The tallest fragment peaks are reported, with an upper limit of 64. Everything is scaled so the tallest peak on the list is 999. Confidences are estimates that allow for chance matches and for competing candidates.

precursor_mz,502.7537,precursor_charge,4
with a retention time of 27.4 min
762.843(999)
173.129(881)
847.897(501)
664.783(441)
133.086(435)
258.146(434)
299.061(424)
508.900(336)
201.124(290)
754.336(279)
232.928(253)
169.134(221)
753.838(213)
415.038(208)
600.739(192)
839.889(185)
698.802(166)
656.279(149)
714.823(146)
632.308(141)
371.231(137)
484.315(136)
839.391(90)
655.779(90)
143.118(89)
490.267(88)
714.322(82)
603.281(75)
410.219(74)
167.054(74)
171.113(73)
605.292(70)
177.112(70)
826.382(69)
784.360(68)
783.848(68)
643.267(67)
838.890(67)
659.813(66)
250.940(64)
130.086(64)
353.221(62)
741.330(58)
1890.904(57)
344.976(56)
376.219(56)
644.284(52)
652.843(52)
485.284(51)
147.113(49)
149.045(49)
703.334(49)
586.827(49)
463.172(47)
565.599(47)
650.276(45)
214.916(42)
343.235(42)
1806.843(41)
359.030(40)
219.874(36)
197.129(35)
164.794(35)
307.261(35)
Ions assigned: y1 147.113; y4 376.219; y5 490.267; y13^2 664.783; y14^2 714.322; y15^2 762.843; y17^2 847.897; b2 201.124; b4 371.231; b5 484.315; y1-NH3 130.086; y3-NH3 258.146; y13-H2O^2 655.779; y13-NH3^2 656.279; y15-H2O^2 753.838; y15-NH3^2 754.336; y17-H2O^2 838.890; y17-NH3^2 839.391; b4-H2O 353.221; a2 173.129; a4 343.235; LG-CO internal 143.118; PV-CO internal 169.134; LG internal 171.113; PV internal 197.129
Call: ISLGLPVGAVINC(+57.02)ADNTGAK plus a calcium ion in place of two protons (+37.947 Da), site not determined
Confidence: 0.40
Runners-up: none in contention
Measured neutral mass: 2006.986 Da

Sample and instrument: The specimen is from Homo sapiens. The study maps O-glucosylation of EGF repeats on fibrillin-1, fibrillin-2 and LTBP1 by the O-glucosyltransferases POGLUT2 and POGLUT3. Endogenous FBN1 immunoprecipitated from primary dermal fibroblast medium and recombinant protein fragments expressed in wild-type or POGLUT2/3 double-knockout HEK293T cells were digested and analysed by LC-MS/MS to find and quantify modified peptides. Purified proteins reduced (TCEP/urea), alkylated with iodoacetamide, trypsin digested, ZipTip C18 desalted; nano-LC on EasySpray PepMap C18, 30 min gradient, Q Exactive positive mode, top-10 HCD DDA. Experimental condition: strain: HEK293T; material: recombinant protein purified from conditioned medium; genotype: wild type; protein: FBN1 C-terminal fragment. Cleavage enzyme: trypsin. Fragment spectra were generated by HCD and measured on Q Exactive.